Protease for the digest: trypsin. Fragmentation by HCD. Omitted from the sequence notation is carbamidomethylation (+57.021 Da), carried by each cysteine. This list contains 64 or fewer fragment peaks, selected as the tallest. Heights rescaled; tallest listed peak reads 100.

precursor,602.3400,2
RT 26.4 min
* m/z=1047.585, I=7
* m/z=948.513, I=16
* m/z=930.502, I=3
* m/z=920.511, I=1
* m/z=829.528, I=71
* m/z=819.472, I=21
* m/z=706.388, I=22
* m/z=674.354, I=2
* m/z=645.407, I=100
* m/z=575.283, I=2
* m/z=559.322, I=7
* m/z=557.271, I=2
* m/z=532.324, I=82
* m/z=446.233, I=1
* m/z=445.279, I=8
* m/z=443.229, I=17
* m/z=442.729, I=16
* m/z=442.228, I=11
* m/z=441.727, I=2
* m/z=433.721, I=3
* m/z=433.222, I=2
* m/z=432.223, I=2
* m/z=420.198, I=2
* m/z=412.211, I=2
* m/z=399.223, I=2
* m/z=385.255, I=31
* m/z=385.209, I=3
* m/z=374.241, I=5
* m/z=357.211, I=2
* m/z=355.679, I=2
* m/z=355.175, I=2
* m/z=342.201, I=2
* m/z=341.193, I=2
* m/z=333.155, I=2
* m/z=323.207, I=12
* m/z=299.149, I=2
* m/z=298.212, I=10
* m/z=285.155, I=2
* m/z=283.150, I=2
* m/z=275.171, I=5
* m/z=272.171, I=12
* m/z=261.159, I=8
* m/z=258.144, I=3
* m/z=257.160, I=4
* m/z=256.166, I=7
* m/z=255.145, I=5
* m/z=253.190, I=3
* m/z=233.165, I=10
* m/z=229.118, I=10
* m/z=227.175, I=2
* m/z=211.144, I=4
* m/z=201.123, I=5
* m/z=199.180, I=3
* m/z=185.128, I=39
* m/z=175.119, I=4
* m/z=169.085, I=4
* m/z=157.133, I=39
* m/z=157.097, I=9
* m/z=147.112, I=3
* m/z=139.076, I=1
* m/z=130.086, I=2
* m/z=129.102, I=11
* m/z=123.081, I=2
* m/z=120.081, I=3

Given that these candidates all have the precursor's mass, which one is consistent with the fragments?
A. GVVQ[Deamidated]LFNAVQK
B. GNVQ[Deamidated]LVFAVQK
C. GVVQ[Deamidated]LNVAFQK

The answer is A, GVVQ[Deamidated]LFNAVQK.

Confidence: very high, 99%
Ion assignments: 706.39 = y6+ | 819.47 = y7+ | 948.51 = y8+ | 129.10 = a2+ | 157.10 = b2+ | 445.28 = y4+ | 559.32 = y5+ | 1047.59 = y9+ | 256.17 = b3+ | 275.17 = y2+ | 374.24 = y3+ | 257.16 = y2-H2O+ | 120.08 = immonium F | 258.14 = y2-NH3+ | 147.11 = y1+ | 385.21 = b4+ | 357.21 = y3-NH3+ | 130.09 = y1-NH3+